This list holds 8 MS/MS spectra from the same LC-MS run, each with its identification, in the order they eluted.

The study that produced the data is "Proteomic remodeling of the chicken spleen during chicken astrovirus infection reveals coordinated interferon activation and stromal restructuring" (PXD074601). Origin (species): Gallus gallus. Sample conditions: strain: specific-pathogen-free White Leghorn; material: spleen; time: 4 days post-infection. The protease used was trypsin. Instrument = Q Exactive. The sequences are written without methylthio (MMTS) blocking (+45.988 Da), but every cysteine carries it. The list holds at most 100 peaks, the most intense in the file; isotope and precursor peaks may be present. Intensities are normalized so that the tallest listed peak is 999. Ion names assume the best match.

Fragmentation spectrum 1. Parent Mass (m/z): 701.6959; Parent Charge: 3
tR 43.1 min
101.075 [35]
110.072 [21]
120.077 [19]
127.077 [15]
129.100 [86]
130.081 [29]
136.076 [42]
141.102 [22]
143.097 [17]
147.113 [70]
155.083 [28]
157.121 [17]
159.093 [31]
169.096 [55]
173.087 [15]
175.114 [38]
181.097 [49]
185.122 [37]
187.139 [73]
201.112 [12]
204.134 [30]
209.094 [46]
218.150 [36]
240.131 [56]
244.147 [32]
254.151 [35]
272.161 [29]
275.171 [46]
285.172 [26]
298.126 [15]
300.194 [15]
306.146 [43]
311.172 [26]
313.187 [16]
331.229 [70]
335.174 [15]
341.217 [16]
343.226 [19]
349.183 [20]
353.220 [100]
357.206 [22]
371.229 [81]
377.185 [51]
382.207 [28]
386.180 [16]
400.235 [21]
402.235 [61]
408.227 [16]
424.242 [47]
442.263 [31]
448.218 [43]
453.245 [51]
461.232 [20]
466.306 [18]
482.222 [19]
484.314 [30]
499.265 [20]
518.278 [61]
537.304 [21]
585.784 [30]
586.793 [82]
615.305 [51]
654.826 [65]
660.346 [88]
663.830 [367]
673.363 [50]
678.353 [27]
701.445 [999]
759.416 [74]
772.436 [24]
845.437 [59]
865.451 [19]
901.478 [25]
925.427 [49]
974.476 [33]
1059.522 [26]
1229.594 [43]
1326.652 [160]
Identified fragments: 141.10: internal-PA-CO | 147.11: y1 | 169.10: internal-PA | 204.13: y2 | 209.09: b2-NH3 | 254.15: internal-VPG | 306.15: b3-NH3 | 311.17: internal-PAAA | 313.19: internal-AAAV | 377.19: b4-NH3 | 382.21: internal-PAAAA | 402.24: y4 | 408.23: internal-PPAAA | 448.22: b5-NH3 | 453.25: internal-PAAAAA | 482.22: internal-PGPTE | 586.79: y11 2+ | 615.31: y12 2+ | 654.83: y13-H2O 2+ | 660.35: b8-H2O | 663.83: y13 2+ | 678.35: b8 | 759.42: b9-H2O | 845.44: y8 | 974.48: y9 | 1229.59: y12 | 1326.65: y13
Plausible peptides:
  QPPAAAAAVPGPTEGEEKPTGK	probable
Monoisotopic mass: 2102.0644 Da
Mass error: +0.7 ppm
Matched intensity: 38%
Bond coverage: 9 of 21
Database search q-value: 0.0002
Species: Gallus gallus

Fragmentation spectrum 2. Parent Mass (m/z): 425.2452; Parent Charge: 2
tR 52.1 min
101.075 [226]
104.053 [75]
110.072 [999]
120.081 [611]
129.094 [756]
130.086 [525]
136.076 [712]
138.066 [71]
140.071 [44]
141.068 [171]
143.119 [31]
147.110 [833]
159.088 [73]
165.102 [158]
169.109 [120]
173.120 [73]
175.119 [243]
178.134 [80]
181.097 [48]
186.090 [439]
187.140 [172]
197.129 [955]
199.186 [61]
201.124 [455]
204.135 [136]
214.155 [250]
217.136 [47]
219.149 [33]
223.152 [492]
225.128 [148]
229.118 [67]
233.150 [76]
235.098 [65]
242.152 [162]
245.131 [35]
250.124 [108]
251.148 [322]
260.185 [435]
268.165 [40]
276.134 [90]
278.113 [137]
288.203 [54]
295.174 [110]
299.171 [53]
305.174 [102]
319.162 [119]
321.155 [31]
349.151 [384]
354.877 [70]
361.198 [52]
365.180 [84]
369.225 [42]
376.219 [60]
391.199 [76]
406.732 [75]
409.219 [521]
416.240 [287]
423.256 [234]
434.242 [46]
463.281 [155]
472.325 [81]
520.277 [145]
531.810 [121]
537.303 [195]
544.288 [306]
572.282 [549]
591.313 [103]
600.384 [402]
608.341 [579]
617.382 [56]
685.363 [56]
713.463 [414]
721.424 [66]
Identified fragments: 130.09: y1-NH3 | 136.08: immonium Y | 147.11: y1 | 214.16: a2 | 242.15: b2 | 295.17: b3-H2O | 299.17: internal-LAN | 349.15: internal-ANY | 391.20: internal-NYL | 409.22: b4-H2O | 416.24: parent-H2O 2+ | 423.26: y3 | 520.28: y4-NH3 | 537.30: y4 | 572.28: b5-H2O | 591.31: y5-NH3 | 608.34: y5 | 685.36: b6-H2O | 721.42: y6
Plausible peptides:
  QLANYLK	secure
Monoisotopic mass: 848.4756 Da
Mass error: +0.3 ppm
Matched intensity: 36%
Bond coverage: 5 of 6
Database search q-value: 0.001

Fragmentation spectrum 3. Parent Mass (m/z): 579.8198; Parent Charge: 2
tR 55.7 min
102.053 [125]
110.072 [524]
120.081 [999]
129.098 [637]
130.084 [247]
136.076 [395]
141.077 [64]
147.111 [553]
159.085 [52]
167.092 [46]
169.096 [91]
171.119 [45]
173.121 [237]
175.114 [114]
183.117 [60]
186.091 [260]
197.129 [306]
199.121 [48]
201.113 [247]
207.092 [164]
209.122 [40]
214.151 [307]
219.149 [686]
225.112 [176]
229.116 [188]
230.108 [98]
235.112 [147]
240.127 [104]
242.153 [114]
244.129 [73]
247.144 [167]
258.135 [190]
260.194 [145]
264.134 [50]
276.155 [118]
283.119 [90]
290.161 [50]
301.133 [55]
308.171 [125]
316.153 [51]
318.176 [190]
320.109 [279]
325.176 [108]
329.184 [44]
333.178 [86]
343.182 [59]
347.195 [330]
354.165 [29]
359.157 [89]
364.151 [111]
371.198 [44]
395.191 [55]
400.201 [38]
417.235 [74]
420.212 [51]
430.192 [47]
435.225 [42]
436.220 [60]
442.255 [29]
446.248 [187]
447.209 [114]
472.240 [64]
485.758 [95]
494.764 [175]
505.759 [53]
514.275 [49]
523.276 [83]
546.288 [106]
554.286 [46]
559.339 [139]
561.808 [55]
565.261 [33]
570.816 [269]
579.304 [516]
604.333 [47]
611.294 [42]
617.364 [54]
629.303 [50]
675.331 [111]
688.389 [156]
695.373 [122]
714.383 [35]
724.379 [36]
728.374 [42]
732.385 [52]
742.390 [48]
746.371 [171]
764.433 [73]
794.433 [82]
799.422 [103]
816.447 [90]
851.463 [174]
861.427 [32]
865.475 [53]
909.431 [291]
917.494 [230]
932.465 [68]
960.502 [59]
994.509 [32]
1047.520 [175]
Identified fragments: 130.08: y1-NH3 | 147.11: y1 | 242.15: b2 | 276.16: y2 | 329.18: y3-H2O | 347.20: y3 | 559.34: y5 | 570.82: parent-H2O 2+ | 688.39: y6 | 695.37: b6-H2O | 794.43: b7-H2O | 799.42: y7-NH3 | 816.45: y7 | 865.48: b8-H2O | 917.49: y8 | 994.51: b9-H2O
Plausible peptides:
  QLTQELVAEK	secure
Monoisotopic mass: 1157.6292 Da
Mass error: -3.6 ppm
Matched intensity: 19%
Bond coverage: 7 of 9
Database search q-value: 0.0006
Species: Gallus gallus
Apparently also in the isolation window: FVYAEVNADK, 2+, precursor 578.29. Ions: 247.14: b2 | 333.18: y3 | 546.29: y5 | 675.33: y6 | 746.37: y7 | 909.43: y8

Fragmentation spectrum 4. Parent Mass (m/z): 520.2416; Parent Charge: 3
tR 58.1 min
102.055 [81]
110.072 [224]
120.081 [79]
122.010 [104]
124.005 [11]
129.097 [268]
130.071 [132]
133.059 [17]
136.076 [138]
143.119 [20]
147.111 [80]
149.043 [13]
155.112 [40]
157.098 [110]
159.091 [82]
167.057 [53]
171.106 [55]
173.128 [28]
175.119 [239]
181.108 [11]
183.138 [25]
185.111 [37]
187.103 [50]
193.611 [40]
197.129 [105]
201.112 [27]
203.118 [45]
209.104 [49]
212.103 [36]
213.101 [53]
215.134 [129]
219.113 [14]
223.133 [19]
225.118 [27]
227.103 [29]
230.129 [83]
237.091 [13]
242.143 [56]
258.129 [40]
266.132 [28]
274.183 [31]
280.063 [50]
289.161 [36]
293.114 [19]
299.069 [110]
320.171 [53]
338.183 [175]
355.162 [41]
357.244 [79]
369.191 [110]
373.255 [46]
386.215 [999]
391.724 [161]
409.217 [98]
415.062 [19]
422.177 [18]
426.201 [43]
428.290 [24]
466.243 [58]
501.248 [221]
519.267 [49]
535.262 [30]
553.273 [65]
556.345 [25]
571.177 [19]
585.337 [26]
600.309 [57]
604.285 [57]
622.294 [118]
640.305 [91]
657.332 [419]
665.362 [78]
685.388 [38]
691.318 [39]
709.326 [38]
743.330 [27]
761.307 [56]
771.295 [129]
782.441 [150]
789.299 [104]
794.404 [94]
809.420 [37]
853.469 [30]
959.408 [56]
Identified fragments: 110.07: immonium H | 157.10: internal-GV | 173.13: a2 | 175.12: y1 | 181.11: internal-HA-CO | 193.61: y3 2+ | 209.10: internal-HA | 212.10: internal-PN | 289.16: y2 | 320.17: b3-H2O | 338.18: b3 | 369.19: y3-NH3 | 386.22: y3 | 409.22: b4 | 426.20: internal-VDPN | 466.24: b5 | 535.26: b6-H2O | 553.27: b6 | 600.31: y5 | 622.29: b7-H2O | 640.31: b7 | 657.33: y6 | 761.31: a8 | 771.30: b8-H2O | 789.30: b8 | 959.41: b10
Plausible peptides:
  SIHAGSSCIGVDPNR	secure
Monoisotopic mass: 1557.7028 Da
Mass error: +0.1 ppm
Matched intensity: 50%
Bond coverage: 11 of 14
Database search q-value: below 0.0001
Species: Gallus gallus

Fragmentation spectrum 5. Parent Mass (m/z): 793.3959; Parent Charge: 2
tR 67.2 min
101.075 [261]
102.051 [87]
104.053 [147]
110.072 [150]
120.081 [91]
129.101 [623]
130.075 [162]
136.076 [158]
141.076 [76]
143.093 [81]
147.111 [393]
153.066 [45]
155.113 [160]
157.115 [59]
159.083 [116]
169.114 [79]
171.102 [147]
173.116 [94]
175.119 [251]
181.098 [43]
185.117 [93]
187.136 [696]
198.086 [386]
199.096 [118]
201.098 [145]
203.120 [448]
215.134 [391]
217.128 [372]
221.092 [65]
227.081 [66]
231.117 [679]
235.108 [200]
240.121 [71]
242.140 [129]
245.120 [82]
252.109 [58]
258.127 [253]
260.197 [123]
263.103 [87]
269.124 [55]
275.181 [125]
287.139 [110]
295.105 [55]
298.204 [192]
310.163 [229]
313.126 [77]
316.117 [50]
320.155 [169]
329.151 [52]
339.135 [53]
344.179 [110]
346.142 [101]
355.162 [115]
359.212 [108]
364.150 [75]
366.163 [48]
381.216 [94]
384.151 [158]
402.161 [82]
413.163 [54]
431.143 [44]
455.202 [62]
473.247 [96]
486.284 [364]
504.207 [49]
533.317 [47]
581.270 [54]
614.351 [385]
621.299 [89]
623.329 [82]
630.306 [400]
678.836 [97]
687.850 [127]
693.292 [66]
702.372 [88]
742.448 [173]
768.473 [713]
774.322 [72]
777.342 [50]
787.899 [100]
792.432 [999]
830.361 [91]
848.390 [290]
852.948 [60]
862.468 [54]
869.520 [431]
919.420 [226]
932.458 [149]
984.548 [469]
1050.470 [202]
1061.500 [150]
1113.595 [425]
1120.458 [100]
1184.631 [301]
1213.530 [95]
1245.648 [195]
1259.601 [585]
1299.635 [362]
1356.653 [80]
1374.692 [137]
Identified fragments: 175.12: y1 | 198.09: b3-H2O | 269.12: b4-H2O | 287.14: b4 | 316.12: internal-DAE | 384.15: b5-H2O | 402.16: b5 | 431.14: internal-DAED | 768.47: y7 | 869.52: y8 | 984.55: y9 | 1113.60: y10 | 1184.63: y11
Plausible peptides:
  GSAADAEDTPAIQAIR	probable
Monoisotopic mass: 1584.7744 Da
Mass error: +1.8 ppm
Matched intensity: 19%
Bond coverage: 7 of 15
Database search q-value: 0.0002
Species: Gallus gallus

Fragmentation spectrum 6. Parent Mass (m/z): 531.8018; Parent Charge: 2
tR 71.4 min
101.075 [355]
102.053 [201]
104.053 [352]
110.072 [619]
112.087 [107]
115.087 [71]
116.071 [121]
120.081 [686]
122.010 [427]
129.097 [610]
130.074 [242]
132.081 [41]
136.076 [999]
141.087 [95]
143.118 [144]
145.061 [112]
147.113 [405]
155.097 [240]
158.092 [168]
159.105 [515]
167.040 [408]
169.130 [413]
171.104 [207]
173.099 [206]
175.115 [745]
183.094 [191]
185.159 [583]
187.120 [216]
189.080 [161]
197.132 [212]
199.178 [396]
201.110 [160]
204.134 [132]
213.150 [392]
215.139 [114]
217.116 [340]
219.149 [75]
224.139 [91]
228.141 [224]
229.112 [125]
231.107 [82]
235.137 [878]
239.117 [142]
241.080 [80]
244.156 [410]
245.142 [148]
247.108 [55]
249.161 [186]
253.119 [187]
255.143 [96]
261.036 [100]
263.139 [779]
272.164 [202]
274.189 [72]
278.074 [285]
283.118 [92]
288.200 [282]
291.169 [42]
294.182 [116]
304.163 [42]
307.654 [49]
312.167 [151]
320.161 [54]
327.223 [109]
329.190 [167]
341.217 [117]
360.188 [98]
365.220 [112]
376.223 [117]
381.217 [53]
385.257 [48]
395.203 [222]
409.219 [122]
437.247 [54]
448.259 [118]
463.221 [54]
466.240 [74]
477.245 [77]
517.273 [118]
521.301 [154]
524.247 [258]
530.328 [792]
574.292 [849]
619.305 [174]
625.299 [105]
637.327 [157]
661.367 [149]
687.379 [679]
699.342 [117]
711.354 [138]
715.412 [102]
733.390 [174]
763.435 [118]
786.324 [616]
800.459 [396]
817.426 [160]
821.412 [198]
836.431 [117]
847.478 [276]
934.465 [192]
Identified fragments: 112.09: immonium R-NH3 | 136.08: immonium Y | 158.09: y1-NH3 | 263.14: b2 | 312.17: y3-NH3 | 329.19: y3 | 376.22: b3 | 517.27: y5 | 574.29: y6 | 687.38: y7 | 800.46: y8
Plausible peptides:
  VYLLGSTPGR	secure
Monoisotopic mass: 1061.5869 Da
Mass error: +2.0 ppm
Matched intensity: 19%
Bond coverage: 5 of 9
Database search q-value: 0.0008
Species: Gallus gallus

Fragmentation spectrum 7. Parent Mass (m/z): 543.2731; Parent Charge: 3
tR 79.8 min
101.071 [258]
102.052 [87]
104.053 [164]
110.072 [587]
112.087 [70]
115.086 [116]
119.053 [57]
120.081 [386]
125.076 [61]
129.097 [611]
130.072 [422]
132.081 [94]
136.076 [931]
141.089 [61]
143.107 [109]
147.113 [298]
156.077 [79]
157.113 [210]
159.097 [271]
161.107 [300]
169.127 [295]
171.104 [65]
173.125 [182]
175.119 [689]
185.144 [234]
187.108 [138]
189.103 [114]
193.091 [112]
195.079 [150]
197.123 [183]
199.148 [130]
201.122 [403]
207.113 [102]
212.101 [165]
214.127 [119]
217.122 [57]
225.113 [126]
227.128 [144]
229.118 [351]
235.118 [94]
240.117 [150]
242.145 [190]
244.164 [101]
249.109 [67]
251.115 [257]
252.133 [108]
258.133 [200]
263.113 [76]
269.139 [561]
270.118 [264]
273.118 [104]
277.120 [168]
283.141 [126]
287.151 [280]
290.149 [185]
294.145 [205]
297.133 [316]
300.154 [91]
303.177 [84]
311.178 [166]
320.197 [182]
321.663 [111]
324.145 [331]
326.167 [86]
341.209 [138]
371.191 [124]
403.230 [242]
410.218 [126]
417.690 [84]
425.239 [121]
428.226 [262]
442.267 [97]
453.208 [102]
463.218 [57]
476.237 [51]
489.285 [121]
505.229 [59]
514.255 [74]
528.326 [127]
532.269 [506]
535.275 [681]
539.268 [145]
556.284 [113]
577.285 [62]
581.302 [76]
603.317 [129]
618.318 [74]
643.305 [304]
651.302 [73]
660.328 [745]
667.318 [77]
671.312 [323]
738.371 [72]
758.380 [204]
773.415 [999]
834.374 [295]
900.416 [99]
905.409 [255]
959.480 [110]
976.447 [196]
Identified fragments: 101.07: immonium Q | 110.07: immonium H | 136.08: immonium Y | 147.11: y1 | 195.08: b2-NH3 | 212.10: b2 | 294.15: b3-NH3 | 300.15: internal-DLA | 371.19: internal-DLAA | 410.22: y4-H2O | 417.69: y7 2+ | 425.24: internal-PVLD | 428.23: y4 | 453.21: y8 2+ | 556.28: y5 | 660.33: b12-H2O 2+ | 671.31: y6 | 834.37: y7 | 905.41: y8 | 976.45: y9
Plausible peptides:
  NPVLDLAAYDQHGSK	secure
Monoisotopic mass: 1626.8002 Da
Mass error: -1.7 ppm
Matched intensity: 26%
Bond coverage: 8 of 14
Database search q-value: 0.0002
Species: Gallus gallus

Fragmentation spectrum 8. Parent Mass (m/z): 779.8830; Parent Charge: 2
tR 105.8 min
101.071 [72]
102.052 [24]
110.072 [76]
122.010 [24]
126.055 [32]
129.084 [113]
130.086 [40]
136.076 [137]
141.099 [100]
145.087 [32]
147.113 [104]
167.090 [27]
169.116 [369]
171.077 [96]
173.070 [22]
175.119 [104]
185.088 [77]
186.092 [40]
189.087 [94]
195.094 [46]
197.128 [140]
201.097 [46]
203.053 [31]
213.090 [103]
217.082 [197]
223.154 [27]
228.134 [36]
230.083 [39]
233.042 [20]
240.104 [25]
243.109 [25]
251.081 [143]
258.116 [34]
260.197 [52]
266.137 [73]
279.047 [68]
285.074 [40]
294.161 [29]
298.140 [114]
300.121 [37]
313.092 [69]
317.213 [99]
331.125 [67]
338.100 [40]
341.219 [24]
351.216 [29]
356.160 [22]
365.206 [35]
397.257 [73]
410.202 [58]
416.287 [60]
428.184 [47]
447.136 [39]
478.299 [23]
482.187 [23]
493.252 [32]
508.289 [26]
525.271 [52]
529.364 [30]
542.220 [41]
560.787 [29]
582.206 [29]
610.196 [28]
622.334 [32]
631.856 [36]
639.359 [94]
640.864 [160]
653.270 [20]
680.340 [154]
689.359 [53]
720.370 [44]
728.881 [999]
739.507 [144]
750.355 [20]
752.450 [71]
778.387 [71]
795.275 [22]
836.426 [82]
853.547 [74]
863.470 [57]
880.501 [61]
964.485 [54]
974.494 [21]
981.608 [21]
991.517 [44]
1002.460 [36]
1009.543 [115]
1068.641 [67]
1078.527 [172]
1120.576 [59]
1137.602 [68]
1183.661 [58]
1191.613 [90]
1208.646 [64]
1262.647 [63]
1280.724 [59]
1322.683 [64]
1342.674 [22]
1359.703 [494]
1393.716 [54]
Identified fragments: 101.07: immonium Q | 122.01: a1 | 130.09: y1-NH3 | 147.11: y1 | 260.20: y2 | 279.05: b2 | 416.29: y4 | 631.86: y12-H2O 2+ | 640.86: y12 2+ | 739.51: y7 | 853.55: y8 | 981.61: y9 | 1068.64: y10 | 1183.66: y11 | 1280.72: y12
Plausible peptides:
  CEPDSQNPLLVGLK	probable
Monoisotopic mass: 1557.7531 Da
Mass error: -1.1 ppm
Matched intensity: 13%
Bond coverage: 9 of 13
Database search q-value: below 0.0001
Species: Gallus gallus
Apparently also in the isolation window: TDNPAECYANAQEQLNQHIK, 3+, precursor 778.35. Ions: 217.08: b2 | 331.13: b3 | 397.26: y3 | 639.36: y5 | 880.50: y7 | 1009.54: y8 | 1137.60: y9 | 1208.65: y10 | 1322.68: y11 | 1393.72: y12